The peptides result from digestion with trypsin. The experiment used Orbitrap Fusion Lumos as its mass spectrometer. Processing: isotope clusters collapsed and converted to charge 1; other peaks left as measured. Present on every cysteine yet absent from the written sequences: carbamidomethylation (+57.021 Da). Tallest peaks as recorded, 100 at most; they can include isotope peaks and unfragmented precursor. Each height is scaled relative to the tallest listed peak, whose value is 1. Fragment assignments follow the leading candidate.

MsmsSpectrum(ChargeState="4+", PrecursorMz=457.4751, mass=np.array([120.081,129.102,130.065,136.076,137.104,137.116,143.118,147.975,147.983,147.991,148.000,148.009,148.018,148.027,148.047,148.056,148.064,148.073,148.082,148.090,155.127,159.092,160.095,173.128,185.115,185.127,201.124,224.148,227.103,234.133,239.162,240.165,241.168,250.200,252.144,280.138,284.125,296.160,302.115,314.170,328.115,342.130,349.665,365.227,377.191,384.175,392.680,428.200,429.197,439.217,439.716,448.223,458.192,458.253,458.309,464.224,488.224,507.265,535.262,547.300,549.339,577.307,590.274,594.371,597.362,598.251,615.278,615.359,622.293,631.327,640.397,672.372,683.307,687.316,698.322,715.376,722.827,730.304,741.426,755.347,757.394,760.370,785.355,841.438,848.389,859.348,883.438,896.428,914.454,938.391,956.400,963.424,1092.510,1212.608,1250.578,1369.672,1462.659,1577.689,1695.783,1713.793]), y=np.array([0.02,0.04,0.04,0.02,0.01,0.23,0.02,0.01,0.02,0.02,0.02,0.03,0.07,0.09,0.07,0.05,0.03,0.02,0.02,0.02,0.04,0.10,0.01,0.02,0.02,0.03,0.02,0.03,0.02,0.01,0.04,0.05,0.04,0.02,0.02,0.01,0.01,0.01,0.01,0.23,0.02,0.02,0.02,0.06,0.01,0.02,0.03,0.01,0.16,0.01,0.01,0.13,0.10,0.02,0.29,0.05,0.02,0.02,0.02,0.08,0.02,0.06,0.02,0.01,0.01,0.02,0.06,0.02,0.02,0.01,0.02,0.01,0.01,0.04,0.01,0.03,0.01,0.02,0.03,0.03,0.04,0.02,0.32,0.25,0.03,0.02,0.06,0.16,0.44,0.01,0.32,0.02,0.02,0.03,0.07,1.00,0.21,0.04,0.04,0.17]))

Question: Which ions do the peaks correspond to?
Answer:
185.127: y1
314.170: y2
429.197: y3
615.278: y4
730.304: y5
859.348: y6
956.400: y7
1092.510: y8
590.274: y9++
1250.578: y10
683.307: y11++
1462.659: y12
488.224: y12+++
1577.689: y13
1713.793: y14
250.200: b2
365.227: b3
577.307: b5
1212.608: b11
296.160: y2-H2O
598.251: y4-NH3
938.391: y7-H2O
722.827: y12-H2O++
1695.783: y14-H2O
848.389: y14-H2O++
284.125: internal PDA
328.115: internal DPD
342.130: internal PED
464.224: internal K[+8.0142]DPD
507.265: internal PDASK[+8.0142]
159.092: imm W
160.095: imm W isotope

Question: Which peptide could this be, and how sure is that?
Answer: IK[+8.0142]DPDASK[+8.0142]PEDWDER[+10.0083] (confident)